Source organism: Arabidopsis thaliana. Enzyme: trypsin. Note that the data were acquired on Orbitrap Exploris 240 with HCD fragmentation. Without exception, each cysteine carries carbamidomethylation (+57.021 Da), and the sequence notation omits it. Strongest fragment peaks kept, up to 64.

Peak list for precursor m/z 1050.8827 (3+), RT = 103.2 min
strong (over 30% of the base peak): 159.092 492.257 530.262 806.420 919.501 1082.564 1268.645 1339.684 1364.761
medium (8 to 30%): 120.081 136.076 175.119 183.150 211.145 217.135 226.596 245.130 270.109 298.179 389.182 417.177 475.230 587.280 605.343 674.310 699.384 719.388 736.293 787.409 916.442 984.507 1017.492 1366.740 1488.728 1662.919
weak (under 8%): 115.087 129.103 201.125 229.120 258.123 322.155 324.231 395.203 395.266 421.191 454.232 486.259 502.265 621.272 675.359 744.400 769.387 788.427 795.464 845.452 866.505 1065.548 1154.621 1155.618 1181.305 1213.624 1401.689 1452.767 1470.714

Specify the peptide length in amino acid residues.
Its length is 29 residues.

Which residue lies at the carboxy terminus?
Arginine, symbol R.

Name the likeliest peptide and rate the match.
{"GDPFIGSLETPVTSSPLIAWYLSNLPGYR": "99%"}

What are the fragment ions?
imm F at 120.081, imm Y at 136.076, imm W at 159.092, y1 at 175.119, internal PL-CO at 183.150, internal SL at 201.125, internal PL at 211.145, internal PF-CO at 217.135, internal PF at 245.130, internal AW at 258.123, b3 at 270.109, internal TPV at 298.179, internal PLI at 324.231, a4 at 389.182, y3 at 395.203, internal PLIA at 395.266, b4 at 417.177, internal AWY at 421.191, y4-NH3 at 475.230, y4 at 492.257, a5 at 502.265, b5 at 530.262, b6 at 587.280, y5 at 605.343, b7 at 674.310, y6 at 719.388, b8-H2O at 769.387, b8 at 787.409, y7 at 806.420, b9 at 916.442, y8 at 919.501, b10 at 1017.492, y9-NH3 at 1065.548, y9 at 1082.564, b12 at 1213.624, y10 at 1268.645, y11 at 1339.684, b14 at 1401.689, y12 at 1452.767, b15-H2O at 1470.714, b15 at 1488.728, y14 at 1662.919

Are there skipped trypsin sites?
There are none.

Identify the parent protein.
Photosystem I reaction center subunit XI, chloroplastic (PSAL, Q9SUI4), residues 67 to 95.